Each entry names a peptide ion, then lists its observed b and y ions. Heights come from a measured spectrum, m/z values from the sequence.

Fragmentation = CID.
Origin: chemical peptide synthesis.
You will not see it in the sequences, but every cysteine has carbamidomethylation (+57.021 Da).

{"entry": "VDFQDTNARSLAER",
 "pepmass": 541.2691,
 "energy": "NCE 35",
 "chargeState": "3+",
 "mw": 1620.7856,
 "mass_to_charge": [175.119,188.103,215.103,288.161,304.162,362.171,366.212,375.199,401.730,458.752,488.283,490.230,509.275,524.246,566.789,575.315,605.257,624.304,630.818,659.823,704.352,706.304,724.344,761.866,802.453,820.347,891.384,916.496,1047.485],
 "I": [0.01,0.01,0.08,0.01,0.01,0.03,0.02,0.02,0.02,0.03,0.01,0.03,0.14,0.02,0.47,0.01,0.02,0.01,0.18,0.01,1.00,0.01,0.01,0.36,0.01,0.01,0.01,0.01,0.01],
 "annotation": ["y1","y3++","b2","y5++","y2","b3","y6++","y3","y7++","y8++","y4","b4","y9++","b9++","y10++","y5","b5","b11++","y11++","b12++","y12++","b6","b13++","y13++","y7","b7","b8","y8","b9"]}

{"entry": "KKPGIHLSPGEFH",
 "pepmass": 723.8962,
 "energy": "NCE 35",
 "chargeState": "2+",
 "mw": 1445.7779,
 "mass_to_charge": [257.197,303.145,331.211,337.151,354.250,411.271,431.269,432.188,462.222,489.209,508.306,524.355,547.275,572.827,586.262,595.801,646.362,659.849,661.414,673.294,774.498,786.378,861.531,923.437,958.583,1015.605,1036.521,1093.542,1144.647,1190.595,1291.716,1318.690],
 "I": [0.05,0.09,0.01,0.01,0.01,0.01,0.02,0.01,0.03,0.04,0.01,0.10,0.01,0.02,0.34,1.00,0.11,0.41,0.06,0.20,0.12,0.08,0.16,0.20,0.01,0.01,0.04,0.03,0.16,0.53,0.20,0.01],
 "annotation": ["b2","y2","b6++","y6++","b3","b4","b8++","y3","y8++","y4","b10++","b5","y10++","b11++","y5","y11++","b12++","y12++","b6","y6","b7","y7","b8","y8","b9","b10","y9","y10","b11","y11","b12","y12"]}

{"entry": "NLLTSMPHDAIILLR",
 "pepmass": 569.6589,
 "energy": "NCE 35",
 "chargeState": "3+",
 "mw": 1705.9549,
 "mass_to_charge": [175.119,201.147,228.134,257.689,288.203,314.231,341.218,349.750,401.287,407.263,442.266,447.729,475.793,505.242,514.371,524.319,529.298,540.761,597.303,627.455,633.355,653.845,660.339,683.879,698.492,710.387,740.421,757.391,766.929,796.963,813.519,894.450,950.578,1009.477,1047.631,1080.514,1178.671,1193.598,1265.703,1306.682],
 "I": [0.01,0.01,0.12,0.01,0.01,0.01,0.14,0.01,0.01,0.01,0.04,0.01,0.02,0.01,0.03,0.11,0.02,0.01,0.01,0.01,0.11,0.01,0.01,0.56,0.01,0.01,1.00,0.01,0.01,0.01,0.01,0.01,0.01,0.01,0.01,0.01,0.01,0.01,0.01,0.01],
 "annotation": ["y1","y3++","b2","y4++","y2","y5++","b3","y6++","y3","y7++","b4","b8++","y8++","b9++","y4","y9++","b5","b10++","b11++","y5","y11++","b12++","b6","y12++","y6","b13++","y13++","b7","b14++","y14++","y7","b8","y8","b9","y9","b10","y10","b11","y11","b12"]}

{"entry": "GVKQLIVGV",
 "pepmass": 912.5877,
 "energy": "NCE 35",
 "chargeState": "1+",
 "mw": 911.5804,
 "mass_to_charge": [274.176,285.192,387.260,413.251,500.344,526.335,628.403,639.419,738.487,756.498,795.509,855.566],
 "I": [0.01,0.01,0.01,0.04,0.01,0.10,0.02,0.50,1.00,0.07,0.29,0.01],
 "annotation": ["y3","b3","y4","b4","y5","b5","y6","b6","b7","y7","b8","y8"]}

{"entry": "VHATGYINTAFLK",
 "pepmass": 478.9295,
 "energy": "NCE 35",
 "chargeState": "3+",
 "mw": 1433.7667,
 "mass_to_charge": [147.113,204.136,205.113,237.135,260.197,290.179,308.172,315.156,347.200,371.698,403.742,407.265,409.219,428.719,466.241,478.302,479.243,514.762,564.308,579.350,588.296,599.827,629.304,644.838,668.356,693.393,742.388,806.477,856.431,957.479,1028.516,1175.584],
 "I": [0.12,0.02,0.01,0.08,0.21,0.03,0.07,0.13,0.35,0.58,0.24,0.22,0.06,0.32,0.16,0.02,0.01,0.17,0.09,0.32,0.07,0.44,1.00,0.11,0.10,0.68,0.31,0.05,0.07,0.01,0.01,0.01],
 "annotation": ["y1","y3++","b4++","b2","y2","y5++","b3","b6++","y6++","b7++","y7++","y3","b4","b8++","b5","y4","b9++","b10++","y10++","y5","b11++","y11++","b6","b12++","y12++","y6","b7","y7","b8","b9","b10","b11"]}

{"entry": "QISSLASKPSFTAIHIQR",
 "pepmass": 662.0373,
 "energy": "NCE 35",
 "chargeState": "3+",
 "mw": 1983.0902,
 "mass_to_charge": [242.150,277.164,303.178,329.182,333.706,369.224,408.235,416.214,416.262,419.748,493.283,500.277,529.298,553.320,585.325,600.335,624.335,666.405,687.367,692.888,716.396,728.407,737.442,784.925,784.949,815.462,828.465,838.489,841.467,871.981,905.497,912.515,928.523,985.558,999.547,1072.590,1146.615,1169.643,1247.663,1297.738,1318.700,1384.770,1431.784,1568.843,1568.891],
 "I": [0.04,0.07,0.05,0.02,0.05,0.03,0.02,0.13,0.13,0.04,0.03,0.03,0.06,0.26,0.34,0.07,0.12,0.07,0.11,0.27,0.02,0.42,0.07,0.09,0.09,0.20,0.13,0.10,0.09,1.00,0.06,0.01,0.04,0.03,0.01,0.02,0.02,0.05,0.01,0.01,0.01,0.01,0.01,0.01,0.01],
 "annotation": ["b2","y4++","y2","b3","y5++","y6++","b8++","b4","y3","y7++","y8++","b10++","b5","y4","y10++","b6","b12++","y5","b7","y12++","b14++","y13++","y6","b15++","y14++","b8","y15++","y7","b16++","y16++","b17++","b9","y17++","y8","b10","y9","b11","y10","b12","y11","b13","y12","b14","b15","y14"]}

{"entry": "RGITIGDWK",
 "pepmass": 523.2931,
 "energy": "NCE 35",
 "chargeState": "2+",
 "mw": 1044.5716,
 "mass_to_charge": [147.113,214.130,253.124,271.176,309.666,327.214,333.192,360.190,416.732,428.262,445.243,448.219,450.240,505.241,541.346,598.367,618.325,713.394,719.372,832.456,889.478,899.473],
 "I": [0.01,0.01,0.01,0.01,0.01,0.01,0.56,0.01,0.01,0.01,0.01,0.01,0.01,0.02,0.02,0.01,0.01,1.00,0.01,0.01,0.01,0.08],
 "annotation": ["y1","b2","y4++","b5++","y5++","b3","y2","y6++","y7++","b4","y8++","y3","b8++","y4","b5","b6","y5","b7","y6","y7","y8","b8"]}

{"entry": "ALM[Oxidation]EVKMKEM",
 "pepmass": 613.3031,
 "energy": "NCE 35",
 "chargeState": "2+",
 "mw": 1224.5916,
 "mass_to_charge": [185.128,279.101,332.164,383.204,407.196,410.209,461.206,474.256,521.242,538.236,538.778,560.275,577.785,666.331,688.370,765.400,819.410,894.442,947.505,1041.478,1076.548,1154.562],
 "I": [0.04,0.07,0.07,0.05,0.15,0.01,0.16,0.13,0.97,0.26,1.00,0.19,0.24,0.34,0.07,0.21,0.27,0.25,0.39,0.17,0.03,0.01],
 "annotation": ["b2","y2","b3","y6++","y3","b7++","b4","b8++","y8++","y4","b9++","b5","y9++","y5","b6","y6","b7","y7","b8","y8","b9","y9"]}

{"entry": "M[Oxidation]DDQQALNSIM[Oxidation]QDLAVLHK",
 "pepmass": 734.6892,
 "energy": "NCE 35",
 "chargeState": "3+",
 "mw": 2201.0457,
 "mass_to_charge": [263.070,284.172,284.184,340.726,378.097,397.256,398.240,462.269,496.324,506.155,535.787,567.361,592.329,634.214,635.845,680.445,692.866,705.251,749.408,784.927,795.472,818.335,848.956,923.531,932.378,1019.410,1028.477,1070.566,1132.494,1183.650,1270.682,1384.725,1407.588,1522.615,1568.846,1918.889],
 "I": [0.11,0.10,0.10,0.04,0.20,0.25,0.04,0.06,0.23,0.23,0.37,0.27,0.13,0.41,0.48,0.35,0.88,0.29,0.65,0.89,0.24,0.42,1.00,0.35,0.24,0.25,0.46,0.58,0.09,0.06,0.07,0.04,0.01,0.01,0.01,0.01],
 "annotation": ["b2","y2","y5++","y6++","b3","y3","y7++","y8++","y4","b4","y9++","y5","y10++","b5","y11++","y6","y12++","b6","y13++","y14++","y7","b7","y15++","y8","b8","b9","b18++","y9","b10","y10","y11","y12","b12","b13","y14","b17"]}

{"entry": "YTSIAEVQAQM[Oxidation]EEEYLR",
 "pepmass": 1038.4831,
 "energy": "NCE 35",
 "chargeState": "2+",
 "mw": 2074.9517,
 "mass_to_charge": [288.203,352.150,451.266,465.234,536.271,557.248,580.309,656.796,665.314,706.330,709.352,764.383,770.851,806.370,838.394,862.912,892.441,906.428,956.951,963.478,985.430,1091.537,1113.488,1184.525,1238.572,1312.584,1367.615,1411.652,1496.657,1540.695,1611.732,1625.700,1724.816,1788.763,1811.848,1901.847],
 "I": [0.01,0.01,0.13,0.02,0.03,0.01,0.16,0.02,0.07,0.02,0.14,0.11,0.07,0.05,0.16,0.06,0.12,0.09,0.02,0.10,0.32,0.07,0.34,0.79,0.06,1.00,0.07,0.38,0.07,0.25,0.20,0.09,0.01,0.05,0.01,0.05],
 "annotation": ["y2","b3","y3","b4","b5","y8++","y4","y10++","b6","y11++","y5","b7","y12++","y13++","y6","y14++","b8","y15++","y16++","b9","y7","b10","y8","y9","b11","y10","b12","y11","b13","y12","y13","b14","y14","b15","y15","b16"]}

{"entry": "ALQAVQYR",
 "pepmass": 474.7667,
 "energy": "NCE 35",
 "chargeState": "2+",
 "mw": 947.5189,
 "mass_to_charge": [175.119,185.128,283.158,313.187,338.182,382.706,384.224,439.248,466.241,483.293,565.309,611.351,636.346,764.405,774.414,877.489],
 "I": [0.04,0.16,0.01,0.29,0.29,1.00,0.31,0.06,0.66,0.19,0.43,0.14,0.80,0.45,0.06,0.01],
 "annotation": ["y1","b2","y4++","b3","y2","y6++","b4","y7++","y3","b5","y4","b6","y5","y6","b7","y7"]}

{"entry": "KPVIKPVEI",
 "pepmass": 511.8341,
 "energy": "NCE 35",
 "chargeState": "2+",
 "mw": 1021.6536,
 "mass_to_charge": [219.657,226.155,261.145,283.705,293.184,325.223,332.231,360.213,399.260,438.307,446.287,447.787,457.266,566.402,585.361,663.455,698.445,762.524,797.513,891.566,894.566],
 "I": [0.01,0.08,0.04,0.01,0.01,0.07,0.01,0.01,0.01,0.43,0.02,0.74,0.16,0.12,0.16,0.01,0.28,0.25,0.24,0.06,1.00],
 "annotation": ["b4++","b2","y2","b5++","y5++","b3","b6++","y3","y7++","b4","b8++","y8++","y4","b5","y5","b6","y6","b7","y7","b8","y8"]}

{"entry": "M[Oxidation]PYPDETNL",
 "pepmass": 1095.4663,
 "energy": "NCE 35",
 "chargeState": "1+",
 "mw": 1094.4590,
 "mass_to_charge": [347.193,408.159,476.235,505.212,591.262,620.238,688.315,749.281,850.329,851.378,948.431,964.372],
 "I": [0.02,0.04,0.01,0.05,0.01,0.06,1.00,0.13,0.10,0.74,0.07,0.09],
 "annotation": ["y3","b3","y4","b4","y5","b5","y6","b6","b7","y7","y8","b8"]}

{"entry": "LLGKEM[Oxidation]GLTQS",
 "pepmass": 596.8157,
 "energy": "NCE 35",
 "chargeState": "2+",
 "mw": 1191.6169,
 "mass_to_charge": [227.175,234.108,271.171,284.197,335.156,373.199,412.292,429.741,448.240,455.221,480.265,483.732,505.262,540.274,541.334,544.294,652.297,688.370,745.391,781.340,858.475,909.435,959.523,966.456,1079.540,1087.582],
 "I": [0.19,0.09,0.01,0.02,0.24,0.01,0.04,0.03,0.03,0.01,0.08,0.08,0.09,0.33,0.09,0.88,0.06,0.26,0.08,0.06,0.71,0.04,0.40,1.00,0.02,0.01],
 "annotation": ["b2","y2","b5++","b3","y3","b7++","b4","b8++","y4","y8++","b9++","y9++","y5","y10++","b5","b10++","y6","b6","b7","y7","b8","y8","b9","y9","y10","b10"]}